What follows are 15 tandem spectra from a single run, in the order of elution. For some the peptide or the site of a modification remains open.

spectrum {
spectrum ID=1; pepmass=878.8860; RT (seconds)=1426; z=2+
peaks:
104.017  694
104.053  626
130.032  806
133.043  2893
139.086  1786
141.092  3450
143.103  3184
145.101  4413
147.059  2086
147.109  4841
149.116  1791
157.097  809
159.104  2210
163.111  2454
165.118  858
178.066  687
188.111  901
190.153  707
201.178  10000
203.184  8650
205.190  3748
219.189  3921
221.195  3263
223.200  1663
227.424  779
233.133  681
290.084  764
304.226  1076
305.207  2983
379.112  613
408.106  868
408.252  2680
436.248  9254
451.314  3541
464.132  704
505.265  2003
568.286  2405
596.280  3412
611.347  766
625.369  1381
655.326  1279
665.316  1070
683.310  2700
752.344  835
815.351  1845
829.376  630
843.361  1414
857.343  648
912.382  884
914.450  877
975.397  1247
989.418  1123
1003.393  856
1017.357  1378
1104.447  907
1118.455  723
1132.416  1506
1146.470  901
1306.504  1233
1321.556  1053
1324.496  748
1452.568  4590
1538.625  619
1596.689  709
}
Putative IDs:
* (itraq8)-MC(cam)SC(cam)C(cam)EC(pam)K(itraq8), strong, 90%
Modifications: an iTRAQ 8-plex tag on the N-terminus, carbamidomethylation on C2, carbamidomethylation on C4, carbamidomethylation on C5, propionamide on C7 and an iTRAQ 8-plex tag on K8
Chemical formula: C54[13C]14H117N19[15N]2O22S5
Matched intensity: 30%
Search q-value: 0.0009
Peak assignments:
104.053,immonium M
133.043,immonium C(cam)
408.252,a1
436.248,b1
451.314,y1
568.286,a2
596.280,b2
625.369,y2
655.326,a3
665.316,b3-H2O
683.310,b3
815.351,a4
843.361,b4
914.450,y4
1003.393,b5
1132.416,b6
1321.556,y7

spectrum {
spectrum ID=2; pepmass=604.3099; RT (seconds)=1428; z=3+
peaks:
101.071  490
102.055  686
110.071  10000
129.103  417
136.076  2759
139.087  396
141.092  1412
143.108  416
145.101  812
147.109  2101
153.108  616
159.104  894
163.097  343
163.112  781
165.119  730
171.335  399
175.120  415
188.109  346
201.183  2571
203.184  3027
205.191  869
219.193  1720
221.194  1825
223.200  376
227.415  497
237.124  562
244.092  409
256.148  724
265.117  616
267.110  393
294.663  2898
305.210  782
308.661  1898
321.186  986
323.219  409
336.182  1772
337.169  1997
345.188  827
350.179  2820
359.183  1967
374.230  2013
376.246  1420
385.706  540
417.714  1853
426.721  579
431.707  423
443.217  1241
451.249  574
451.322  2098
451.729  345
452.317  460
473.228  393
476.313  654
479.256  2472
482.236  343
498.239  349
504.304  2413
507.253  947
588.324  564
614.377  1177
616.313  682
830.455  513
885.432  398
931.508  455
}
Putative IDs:
* (itraq8)-C(pam)HTYTSEYK(itraq8), strong, 90%
Modifications: an iTRAQ 8-plex tag on the N-terminus, propionamide on C1 and an iTRAQ 8-plex tag on K9
Chemical formula: C66[13C]14H123N19[15N]2O24S
Matched intensity: 39%
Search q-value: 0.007
Peak assignments:
102.055,immonium E
110.071,immonium H
136.076,immonium Y
305.210,whole tag
308.661,b2++
350.179,b3-H2O++
359.183,b3++
431.707,b4-H2O++
451.322,y1
479.256,b1
482.236,b5-H2O++
588.324,a2
614.377,y2
616.313,b2
830.455,y4
931.508,y5

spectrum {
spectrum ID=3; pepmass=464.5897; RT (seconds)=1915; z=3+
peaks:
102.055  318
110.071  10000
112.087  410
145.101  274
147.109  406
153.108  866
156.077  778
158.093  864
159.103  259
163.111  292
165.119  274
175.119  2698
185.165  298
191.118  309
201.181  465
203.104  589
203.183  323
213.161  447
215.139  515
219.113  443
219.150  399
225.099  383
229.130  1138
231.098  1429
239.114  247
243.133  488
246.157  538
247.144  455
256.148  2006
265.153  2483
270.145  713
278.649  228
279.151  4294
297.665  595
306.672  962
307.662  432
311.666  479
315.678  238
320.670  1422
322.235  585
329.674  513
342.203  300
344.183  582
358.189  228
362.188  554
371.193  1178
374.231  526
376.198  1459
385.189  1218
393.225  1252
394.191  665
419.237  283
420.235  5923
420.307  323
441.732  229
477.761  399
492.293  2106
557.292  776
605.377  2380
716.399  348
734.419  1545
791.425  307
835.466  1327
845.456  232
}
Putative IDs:
* (itraq8)-N(deam)HTEIVFAR, very strong, 99%
Modifications: an iTRAQ 8-plex tag on the N-terminus and deamidation on N1
Chemical formula: C55[13C]7H98N17[15N]O18
Matched intensity: 75%
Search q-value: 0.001
Peak assignments:
102.055,immonium E
110.071,immonium H
112.087,immonium R-NH3
158.093,y1-NH3
175.119,y1
185.165,internal IV-CO
191.118,internal FA-CO
203.104,internal TE-CO
213.161,internal IV
215.139,internal EI-CO
219.113,internal FA
219.150,internal VF-CO
229.130,y2-NH3
231.098,internal TE
239.114,internal HT
243.133,internal EI
246.157,y2
247.144,internal VF
270.145,b2-H2O++
279.151,b2++
320.670,b3-H2O++
329.674,b3++
342.203,internal EIV
344.183,internal TEI
376.198,y3-NH3
385.189,b4-H2O++
393.225,y3
394.191,b4++
420.235,b1
441.732,b5-H2O++
477.761,y8-H2O++
492.293,y4
557.292,b2
605.377,y5
716.399,y6-H2O
734.419,y6
835.466,y7

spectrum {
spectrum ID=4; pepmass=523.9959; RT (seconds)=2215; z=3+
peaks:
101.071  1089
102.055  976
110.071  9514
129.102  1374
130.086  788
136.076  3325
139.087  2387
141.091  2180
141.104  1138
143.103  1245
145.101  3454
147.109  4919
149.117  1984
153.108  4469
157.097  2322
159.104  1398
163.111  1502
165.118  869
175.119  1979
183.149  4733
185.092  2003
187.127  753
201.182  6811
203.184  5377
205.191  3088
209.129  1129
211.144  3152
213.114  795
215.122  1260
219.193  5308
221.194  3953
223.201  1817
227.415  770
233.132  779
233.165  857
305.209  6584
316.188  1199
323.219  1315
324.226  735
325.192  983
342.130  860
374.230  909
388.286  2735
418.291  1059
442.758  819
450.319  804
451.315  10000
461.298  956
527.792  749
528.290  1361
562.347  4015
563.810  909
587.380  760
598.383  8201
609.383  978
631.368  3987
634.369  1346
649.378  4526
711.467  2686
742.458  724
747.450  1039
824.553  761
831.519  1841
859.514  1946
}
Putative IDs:
* K(itraq8)ESPLLFK(itraq8), strong, 90%
Modifications: an iTRAQ 8-plex tag on K1 and an iTRAQ 8-plex tag on K8
Chemical formula: C60[13C]14H124N16[15N]2O18
Matched intensity: 31%
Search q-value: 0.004
Peak assignments:
102.055,immonium E
305.209,whole tag
316.188,b3-H2O++
324.226,internal PLL
325.192,b3++
451.315,y1
562.347,b2
598.383,y2
631.368,b3-H2O
649.378,b3
711.467,y3
824.553,y4
831.519,a5
859.514,b5

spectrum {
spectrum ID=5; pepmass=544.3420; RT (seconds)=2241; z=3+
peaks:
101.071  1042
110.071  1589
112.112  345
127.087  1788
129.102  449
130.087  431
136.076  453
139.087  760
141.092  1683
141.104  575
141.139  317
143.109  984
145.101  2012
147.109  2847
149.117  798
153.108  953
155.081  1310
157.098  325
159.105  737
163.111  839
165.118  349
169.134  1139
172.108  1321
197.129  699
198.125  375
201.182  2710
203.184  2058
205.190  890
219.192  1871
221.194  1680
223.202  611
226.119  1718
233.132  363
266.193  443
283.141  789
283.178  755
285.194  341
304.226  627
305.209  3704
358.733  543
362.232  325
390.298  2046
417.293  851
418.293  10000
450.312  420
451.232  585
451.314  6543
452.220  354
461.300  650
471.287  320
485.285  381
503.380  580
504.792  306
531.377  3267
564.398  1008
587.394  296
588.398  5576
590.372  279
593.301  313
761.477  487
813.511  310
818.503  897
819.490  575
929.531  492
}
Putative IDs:
* (itraq8)-ILGPQGNT(-h2o)IK(itraq8), strong, 85%
Modifications: an iTRAQ 8-plex tag on the N-terminus, dehydration on T8 and an iTRAQ 8-plex tag on K10
Chemical formula: C60[13C]14H127N19[15N]2O19
Matched intensity: 46%
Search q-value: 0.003
Peak assignments:
101.071,immonium Q
283.141,internal GPQ
305.209,whole tag
390.298,a1
418.293,b1
451.314,y1
503.380,a2
531.377,b2
564.398,y2
588.398,b3
593.301,internal PQGNT(-h2o)I
761.477,y4
813.511,b5
818.503,y5
929.531,y6-NH3

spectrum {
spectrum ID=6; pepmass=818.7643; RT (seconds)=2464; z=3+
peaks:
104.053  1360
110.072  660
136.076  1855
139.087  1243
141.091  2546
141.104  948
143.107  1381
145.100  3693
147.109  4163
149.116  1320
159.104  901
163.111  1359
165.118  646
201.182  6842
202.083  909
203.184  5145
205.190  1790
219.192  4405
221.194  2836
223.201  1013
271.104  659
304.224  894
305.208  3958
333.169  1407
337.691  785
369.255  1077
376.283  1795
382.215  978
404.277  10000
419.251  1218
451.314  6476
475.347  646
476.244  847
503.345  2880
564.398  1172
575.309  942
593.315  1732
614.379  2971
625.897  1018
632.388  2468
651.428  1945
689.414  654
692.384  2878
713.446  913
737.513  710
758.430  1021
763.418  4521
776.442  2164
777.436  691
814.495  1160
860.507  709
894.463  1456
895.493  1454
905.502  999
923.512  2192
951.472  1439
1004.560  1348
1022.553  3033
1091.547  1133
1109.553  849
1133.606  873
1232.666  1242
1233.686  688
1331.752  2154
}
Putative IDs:
* (itraq8)-NSSVAMGASLSNSEYSLK(itraq8) selected as M+1, very strong, 98%
Modifications: an iTRAQ 8-plex tag on the N-terminus and an iTRAQ 8-plex tag on K18
Chemical formula: C90[13C]14H173N27[15N]2O36S
Matched intensity: 27%
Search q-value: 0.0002
Peak assignments:
104.053,immonium M
136.076,immonium Y
305.208,whole tag
419.251,b1
451.314,y1
564.398,y2
575.309,b3-H2O
593.315,b3
651.428,y3
692.384,b4
763.418,b5
814.495,y4
894.463,b6
951.472,b7
1091.547,b9-H2O
1109.553,b9

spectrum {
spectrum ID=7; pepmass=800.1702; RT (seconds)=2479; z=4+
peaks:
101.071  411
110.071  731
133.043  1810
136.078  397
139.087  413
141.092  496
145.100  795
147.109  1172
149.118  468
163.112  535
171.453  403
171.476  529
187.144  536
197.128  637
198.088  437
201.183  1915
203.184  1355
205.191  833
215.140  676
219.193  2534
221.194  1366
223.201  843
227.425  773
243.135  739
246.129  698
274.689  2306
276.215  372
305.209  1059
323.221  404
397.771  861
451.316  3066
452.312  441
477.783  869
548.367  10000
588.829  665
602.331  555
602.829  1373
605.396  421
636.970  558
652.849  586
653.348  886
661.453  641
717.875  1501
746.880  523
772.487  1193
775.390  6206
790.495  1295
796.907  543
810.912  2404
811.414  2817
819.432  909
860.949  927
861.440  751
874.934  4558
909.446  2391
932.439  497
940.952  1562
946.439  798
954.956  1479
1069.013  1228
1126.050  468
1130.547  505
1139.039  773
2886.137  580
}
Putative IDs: not identified

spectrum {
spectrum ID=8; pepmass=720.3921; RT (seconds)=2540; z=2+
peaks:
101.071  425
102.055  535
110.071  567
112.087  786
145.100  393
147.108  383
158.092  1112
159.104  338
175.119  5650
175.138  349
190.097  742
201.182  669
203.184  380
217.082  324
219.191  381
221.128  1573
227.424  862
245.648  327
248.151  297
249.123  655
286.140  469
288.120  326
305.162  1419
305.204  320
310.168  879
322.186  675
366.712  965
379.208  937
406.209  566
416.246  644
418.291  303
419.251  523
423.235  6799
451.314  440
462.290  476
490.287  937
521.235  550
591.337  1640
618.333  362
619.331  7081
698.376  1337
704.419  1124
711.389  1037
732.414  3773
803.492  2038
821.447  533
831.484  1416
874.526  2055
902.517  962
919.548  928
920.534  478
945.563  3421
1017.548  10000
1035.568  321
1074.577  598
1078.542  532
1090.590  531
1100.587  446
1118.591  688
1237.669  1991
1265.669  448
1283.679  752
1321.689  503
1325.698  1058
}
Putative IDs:
* (itraq8)-GAE(cam)IVADTFR, very weak, 25%
Peak assignments:
112.087,immonium R-NH3
158.092,y1-NH3
175.119,y1
217.082,internal DT
221.128,internal TF-CO
249.123,internal TF
286.140,internal VAD
288.120,internal ADT
305.162,y2-NH3
322.186,y2
406.209,y3-NH3
423.235,y3
521.235,y4-NH3
591.337,a3
619.331,b3
704.419,a4
711.389,p-H2O++
732.414,b4
803.492,a5
821.447,y7
831.484,b5
874.526,a6
902.517,b6
1017.548,b7
1078.542,y9
1100.587,b8-H2O
1118.591,b8
1237.669,a9
1265.669,b9

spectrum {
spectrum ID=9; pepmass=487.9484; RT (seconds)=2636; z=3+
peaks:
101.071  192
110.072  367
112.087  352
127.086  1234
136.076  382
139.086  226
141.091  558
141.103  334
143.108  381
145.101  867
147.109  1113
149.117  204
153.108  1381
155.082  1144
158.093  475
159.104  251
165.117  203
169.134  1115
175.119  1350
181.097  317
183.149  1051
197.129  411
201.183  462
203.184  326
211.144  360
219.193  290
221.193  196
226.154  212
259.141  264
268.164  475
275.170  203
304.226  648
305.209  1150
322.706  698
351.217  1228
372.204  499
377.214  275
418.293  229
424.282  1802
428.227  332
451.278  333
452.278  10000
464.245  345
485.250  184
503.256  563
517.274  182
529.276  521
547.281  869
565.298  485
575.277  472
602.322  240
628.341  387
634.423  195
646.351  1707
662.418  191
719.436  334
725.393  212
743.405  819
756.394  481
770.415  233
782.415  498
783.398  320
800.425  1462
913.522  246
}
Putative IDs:
* (itraq8)-FPLGPVT(-h2o)STTR, moderate, 75%
* (itraq8)-FPLGPVTS(-h2o)TTR, very weak, 10%
The peaks do not settle the modification site.
Peak assignments, assuming the first:
112.087,immonium R-NH3
127.086,internal GP-CO
155.082,internal GP
158.093,y1-NH3
169.134,internal PV-CO
175.119,y1
183.149,internal PL-CO
197.129,internal PV
211.144,internal PL
259.141,y2-NH3
268.164,internal PLG
372.204,y7++
377.214,y3
424.282,a1
452.278,b1
464.245,y4
529.276,y5-H2O
547.281,y5
628.341,y6-H2O
634.423,a3
646.351,y6
662.418,b3
719.436,b4
725.393,y7-H2O
743.405,y7
782.415,y8-H2O
783.398,y8-NH3
800.425,y8
913.522,y9

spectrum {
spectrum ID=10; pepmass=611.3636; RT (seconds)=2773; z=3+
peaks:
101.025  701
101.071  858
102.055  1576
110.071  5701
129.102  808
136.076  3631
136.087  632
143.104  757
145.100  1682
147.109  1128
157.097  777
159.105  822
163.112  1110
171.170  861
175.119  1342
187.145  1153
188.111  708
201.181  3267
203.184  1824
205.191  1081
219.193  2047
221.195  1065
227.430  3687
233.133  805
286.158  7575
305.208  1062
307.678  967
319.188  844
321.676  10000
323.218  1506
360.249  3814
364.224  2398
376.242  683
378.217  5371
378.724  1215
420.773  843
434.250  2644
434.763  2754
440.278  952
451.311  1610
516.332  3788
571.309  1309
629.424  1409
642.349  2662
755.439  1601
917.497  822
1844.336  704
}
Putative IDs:
* (itraq8)-EHALAQAELLK(itraq8) selected as M+1, moderate, 75%
* (itraq8)-EHALAQ(deam)AELLK(itraq8), very weak, 20%
A deamidated peptide is hard to tell from a heavier isotope of the unmodified one.
Peak assignments, assuming the first:
101.071,immonium Q
102.055,immonium E
110.071,immonium H
286.158,b2++
305.208,whole tag
321.676,b3++
378.217,b4++
434.250,b1
451.311,y1
571.309,b2
642.349,b3

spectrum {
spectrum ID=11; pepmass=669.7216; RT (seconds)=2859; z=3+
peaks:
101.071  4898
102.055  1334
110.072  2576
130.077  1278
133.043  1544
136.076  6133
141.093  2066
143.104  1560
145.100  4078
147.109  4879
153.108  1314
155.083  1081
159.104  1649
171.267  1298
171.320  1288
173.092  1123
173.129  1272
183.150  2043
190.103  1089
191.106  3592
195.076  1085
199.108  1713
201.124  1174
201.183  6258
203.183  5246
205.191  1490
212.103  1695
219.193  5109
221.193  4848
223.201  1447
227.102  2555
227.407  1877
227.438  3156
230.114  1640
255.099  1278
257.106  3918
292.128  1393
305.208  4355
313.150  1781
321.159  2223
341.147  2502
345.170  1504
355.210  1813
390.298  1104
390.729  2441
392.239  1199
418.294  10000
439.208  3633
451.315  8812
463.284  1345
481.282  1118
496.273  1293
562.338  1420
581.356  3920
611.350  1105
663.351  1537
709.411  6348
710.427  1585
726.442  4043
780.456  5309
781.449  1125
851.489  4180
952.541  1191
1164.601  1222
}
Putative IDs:
* (itraq8)-LYQAATQTVFQK(itraq8) selected as M+1, very strong, 98%
Modifications: an iTRAQ 8-plex tag on the N-terminus and an iTRAQ 8-plex tag on K12
Chemical formula: C78[13C]14H148N22[15N]2O25
Matched intensity: 34%
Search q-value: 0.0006
Peak assignments:
101.071,immonium Q
136.076,immonium Y
355.210,y3-NH3++
390.298,a1
418.294,b1
451.315,y1
581.356,b2
709.411,b3
726.442,y3
780.456,b4
851.489,b5
952.541,b6

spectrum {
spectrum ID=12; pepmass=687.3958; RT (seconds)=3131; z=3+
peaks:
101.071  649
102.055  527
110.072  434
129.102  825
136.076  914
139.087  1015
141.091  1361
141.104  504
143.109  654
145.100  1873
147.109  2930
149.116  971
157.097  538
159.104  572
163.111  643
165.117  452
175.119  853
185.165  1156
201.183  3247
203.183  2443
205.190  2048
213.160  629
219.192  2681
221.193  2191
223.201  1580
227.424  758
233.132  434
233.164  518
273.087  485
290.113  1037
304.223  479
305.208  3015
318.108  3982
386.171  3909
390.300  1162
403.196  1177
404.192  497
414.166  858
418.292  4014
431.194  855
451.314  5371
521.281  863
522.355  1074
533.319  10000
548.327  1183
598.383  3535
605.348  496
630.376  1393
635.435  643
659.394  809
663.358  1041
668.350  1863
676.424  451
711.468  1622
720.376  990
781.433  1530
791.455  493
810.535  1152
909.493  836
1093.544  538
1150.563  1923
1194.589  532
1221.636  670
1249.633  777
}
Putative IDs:
* (itraq8)-SEFLQESSLVLAK(itraq8) selected as M+1, moderate, 80%
Peak assignments:
101.071,immonium Q
102.055,immonium E
305.208,whole tag
451.314,y1
521.281,b2
522.355,y2
635.435,y3
668.350,b3
781.433,b4
909.493,b5
1194.589,b8-H2O

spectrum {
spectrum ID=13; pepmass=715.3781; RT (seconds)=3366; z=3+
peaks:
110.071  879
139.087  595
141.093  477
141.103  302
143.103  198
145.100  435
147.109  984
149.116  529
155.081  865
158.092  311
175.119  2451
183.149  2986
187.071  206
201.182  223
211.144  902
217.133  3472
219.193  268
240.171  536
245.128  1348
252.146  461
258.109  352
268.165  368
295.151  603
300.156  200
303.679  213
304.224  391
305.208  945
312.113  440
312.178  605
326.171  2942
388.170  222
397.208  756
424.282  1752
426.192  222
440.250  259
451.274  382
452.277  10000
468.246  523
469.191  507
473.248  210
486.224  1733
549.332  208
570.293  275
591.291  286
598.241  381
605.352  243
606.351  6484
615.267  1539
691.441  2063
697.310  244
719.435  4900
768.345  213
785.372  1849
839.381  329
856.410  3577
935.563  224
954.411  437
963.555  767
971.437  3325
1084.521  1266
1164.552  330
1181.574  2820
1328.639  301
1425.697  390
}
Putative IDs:
* (itraq8)-FPGIPFPLDAAVEC(pam)HR, moderate, 75%
Peak assignments:
110.071,immonium H
155.081,internal PG
158.092,y1-NH3
175.119,y1
183.149,internal IP-CO
187.071,internal DA
211.144,internal IP
217.133,internal PF-CO
245.128,internal PF
258.109,internal DAA
268.165,internal PGI
295.151,y2-NH3
300.156,internal LDA
312.113,internal C(pam)H
312.178,y2
326.171,internal PLD
397.208,internal PLDA
424.282,a1
452.277,b1
468.246,internal PLDAA
486.224,y3
549.332,b2
570.293,internal PFPLD
591.291,y10++
598.241,y4-NH3
606.351,b3
615.267,y4
691.441,a4
697.310,y5-NH3
719.435,b4
768.345,y6-NH3
785.372,y6
839.381,y7-NH3
856.410,y7
935.563,a6
954.411,y8-NH3
963.555,b6
971.437,y8
1084.521,y9
1164.552,y10-NH3
1181.574,y10
1328.639,y11
1425.697,y12

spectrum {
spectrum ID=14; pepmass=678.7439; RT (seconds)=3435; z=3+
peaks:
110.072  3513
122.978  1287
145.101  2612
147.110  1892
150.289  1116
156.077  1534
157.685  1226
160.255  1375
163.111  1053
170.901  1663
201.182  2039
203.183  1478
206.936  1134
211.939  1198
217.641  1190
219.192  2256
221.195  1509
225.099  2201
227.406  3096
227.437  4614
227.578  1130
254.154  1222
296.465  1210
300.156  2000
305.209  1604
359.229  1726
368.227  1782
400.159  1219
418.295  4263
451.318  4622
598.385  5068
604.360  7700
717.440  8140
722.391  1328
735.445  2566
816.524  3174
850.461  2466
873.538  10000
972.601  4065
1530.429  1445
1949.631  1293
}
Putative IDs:
* (itraq8)-IGELVGVLVN(deam)HFK(itraq8), strong, 90%
Modifications: an iTRAQ 8-plex tag on the N-terminus, deamidation on N10 and an iTRAQ 8-plex tag on K13
Chemical formula: C81[13C]14H156N22[15N]2O24
Matched intensity: 57%
Peak assignments:
110.072,immonium H
300.156,internal GEL
368.227,y3++
400.159,internal N(deam)HF
418.295,b1
451.318,y1
598.385,y2
604.360,b3
717.440,b4
735.445,y3
816.524,b5
850.461,y4
873.538,b6
972.601,b7

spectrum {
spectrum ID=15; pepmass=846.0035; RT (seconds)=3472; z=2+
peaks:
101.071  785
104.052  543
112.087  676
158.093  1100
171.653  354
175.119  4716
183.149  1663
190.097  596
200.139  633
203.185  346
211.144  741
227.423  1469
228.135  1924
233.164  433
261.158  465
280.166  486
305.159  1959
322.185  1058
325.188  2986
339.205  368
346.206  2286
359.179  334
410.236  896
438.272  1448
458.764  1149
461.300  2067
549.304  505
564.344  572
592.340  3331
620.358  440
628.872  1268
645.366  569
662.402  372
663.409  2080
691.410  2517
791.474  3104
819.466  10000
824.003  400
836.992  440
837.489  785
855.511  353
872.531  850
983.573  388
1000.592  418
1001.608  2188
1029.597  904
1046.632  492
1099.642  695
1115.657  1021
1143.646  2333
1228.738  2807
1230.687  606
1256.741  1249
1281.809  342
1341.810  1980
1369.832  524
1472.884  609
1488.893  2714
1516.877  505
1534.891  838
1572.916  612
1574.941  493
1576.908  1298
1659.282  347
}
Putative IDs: unknown

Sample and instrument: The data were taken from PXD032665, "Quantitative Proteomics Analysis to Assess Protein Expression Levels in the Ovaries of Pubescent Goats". Organism(s): Capra hircus. Conditions of this sample: strain: Anhui white goat; material: ovary; itraq mix: prepubertal and pubertal ovaries. The protease here was trypsin. The instrument in this experiment was Q Exactive HF.